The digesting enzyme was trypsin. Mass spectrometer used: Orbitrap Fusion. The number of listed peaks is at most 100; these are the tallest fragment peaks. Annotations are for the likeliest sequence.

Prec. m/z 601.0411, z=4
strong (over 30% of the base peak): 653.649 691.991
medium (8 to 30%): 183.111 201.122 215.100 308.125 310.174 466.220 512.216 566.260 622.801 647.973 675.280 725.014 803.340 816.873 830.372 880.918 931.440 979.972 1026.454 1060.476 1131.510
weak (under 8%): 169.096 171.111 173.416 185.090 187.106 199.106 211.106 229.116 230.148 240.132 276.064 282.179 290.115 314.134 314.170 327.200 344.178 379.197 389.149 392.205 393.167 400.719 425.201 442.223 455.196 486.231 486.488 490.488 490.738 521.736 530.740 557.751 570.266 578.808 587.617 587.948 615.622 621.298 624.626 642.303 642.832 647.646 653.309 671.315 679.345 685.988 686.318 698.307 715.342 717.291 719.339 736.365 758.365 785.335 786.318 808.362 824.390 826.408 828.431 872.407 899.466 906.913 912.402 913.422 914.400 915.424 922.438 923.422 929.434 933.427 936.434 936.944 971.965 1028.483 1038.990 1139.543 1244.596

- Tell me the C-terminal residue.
  K = lysine.

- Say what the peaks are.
  308.125 [y2 +C[+58.0055]K] | 455.196 [y3 +F] | 512.216 [y4 +G] | 675.280 [y5 +Y] | 803.340 [y6 +Q] | 931.440 [y7 +K] | 466.220 [y7(2+)] | 1060.476 [y8 +E] | 530.740 [y8(2+)] | 1131.510 [y9 +A] | 566.260 [y9(2+)] | 1244.596 [y10 +L] | 622.801 [y10(2+)] | 679.345 [y11(2+) +L] | 736.365 [y12(2+) +N] | 816.873 [y13(2+) +C[+58.0055]] | 880.918 [y14(2+) +K] | 587.617 [y14(3+)] | 621.298 [y15(3+) +T] | 979.972 [y16(2+) +P] | 653.649 [y16(3+)] | 691.991 [y17(3+) +D] | 725.014 [y18(3+) +V] | 229.116 [b2 +EV] | 290.115 [y2-18] | 786.318 [y6-17] | 914.400 [y7-17] | 521.736 [y8-18(2+)] | 557.751 [y9-17(2+)] | 808.362 [y13-17(2+)] | 872.407 [y14-17(2+)] | 922.438 [y15-18(2+)] | 1028.483 [y17-18(2+)] | 211.106 [b2-18] | 310.174 [b3-18] | 425.201 [b4-18] | 1026.454 [b9-18] | 1139.543 [b10-18] | 201.122 [a2] | 171.111 [internal PT-28] | 187.106 [internal VD-28] | 199.106 [internal PT] | 215.100 [internal VD] | 230.148 [internal TK] | 276.064 [internal C[+58.0055]N] | 314.134 [internal DPT] | 314.170 [internal VVD] | 327.200 [internal PTK] | 389.149 [internal C[+58.0055]NL] | 715.342 [internal PTKC[+58.0055]NL] | 587.948 [y14(3+) isotope]

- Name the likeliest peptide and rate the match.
  EVVDPTKC[+58.0055]NLLAEKQYGFC[+58.0055]K [very high, 99%]

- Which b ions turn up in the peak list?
  b2.

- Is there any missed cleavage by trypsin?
  Yes: after K7 and K14 (2 in all).

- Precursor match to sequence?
  Expected m/z 601.0408; deviation +0.5 ppm.